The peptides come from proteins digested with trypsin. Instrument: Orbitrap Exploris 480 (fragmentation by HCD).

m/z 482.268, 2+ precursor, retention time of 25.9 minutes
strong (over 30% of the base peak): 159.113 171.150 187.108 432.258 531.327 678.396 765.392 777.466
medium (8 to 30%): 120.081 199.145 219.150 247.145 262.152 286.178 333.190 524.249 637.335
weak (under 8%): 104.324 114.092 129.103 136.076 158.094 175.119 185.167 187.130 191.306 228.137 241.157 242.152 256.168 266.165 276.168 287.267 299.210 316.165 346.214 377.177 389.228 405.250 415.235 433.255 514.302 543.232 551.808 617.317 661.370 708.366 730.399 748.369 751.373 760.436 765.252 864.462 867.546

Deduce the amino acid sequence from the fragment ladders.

Converting the precursor at m/z 482.268 (2+) to neutral mass gives 962.521 Da.

y series from the C-terminal end, starting value H2O + H+ (19.018):
y1 175.119: +156.101 = R
y2 262.152: +87.033 = S
y3 377.177: +115.025 = D
y4 524.249: +147.072 = F
y5 637.335: +113.086 = L/I
y6 708.366: +71.031 = A
y7 765.392: +57.026 = G
y8 864.462: +99.070 = V
Step from the last y ion to MH+: 99.07 = V

b ladder as read from the N-terminus, with a proton (1.007) as the base:
b2 199.145: +198.138 = perhaps V + V
b3 256.168: +57.023 = G

The peptide assignment is VVGALFDSR, for which the calculated mass is 962.519 Da. The ladders do not distinguish L from I.

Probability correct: 99%
Identified fragments:
765.392: y7
171.150: a2
262.152: y2
199.145: b2
120.081: F immonium
637.335: y5
524.249: y4
175.119: y1
864.462: y8
708.366: y6
256.168: b3
228.137: VGA internal
158.094: y1-NH3
242.152: GAL internal
377.177: y3
748.369: y7-NH3